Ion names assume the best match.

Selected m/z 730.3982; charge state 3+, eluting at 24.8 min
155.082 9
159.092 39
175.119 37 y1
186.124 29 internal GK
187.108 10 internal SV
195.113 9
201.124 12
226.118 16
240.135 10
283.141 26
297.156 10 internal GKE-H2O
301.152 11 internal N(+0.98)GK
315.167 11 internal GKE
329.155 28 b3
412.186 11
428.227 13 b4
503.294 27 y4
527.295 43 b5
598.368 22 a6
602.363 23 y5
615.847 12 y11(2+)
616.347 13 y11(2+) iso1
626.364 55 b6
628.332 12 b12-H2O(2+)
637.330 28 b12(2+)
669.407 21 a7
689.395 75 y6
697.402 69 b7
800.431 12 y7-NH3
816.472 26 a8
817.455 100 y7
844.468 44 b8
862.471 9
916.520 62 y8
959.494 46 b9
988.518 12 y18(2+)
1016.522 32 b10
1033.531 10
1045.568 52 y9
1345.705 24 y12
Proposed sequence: RGDVVVAFN(+0.98)GKEVQSVSQLR (confident)
Elemental formula: C94H157N29O31
Calculated monoisotopic mass: 2188.1600 Da
Bonds covered: 16 of 19
Source protein: Putative periplasmic serine endoprotease DegP-like (htrA, A0A0K2GGK4)
Position in protein: 333-352
Taxon: Nitrospira moscoviensis
Precursor neutral mass: 2188.173 Da

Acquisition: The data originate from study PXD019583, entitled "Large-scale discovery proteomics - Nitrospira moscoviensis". The sample analysed here came from Nitrospira moscoviensis. Conditions of this sample: strain: M-1; genome: NZ_CP011801.1; material: cells; medium: NOB mineral salts medium with nitrite; setting: membrane bioreactor, steady state; extract: membrane protein fraction (DDM solubilised). Proteins were cut into peptides with trypsin. Spectra from Q Exactive.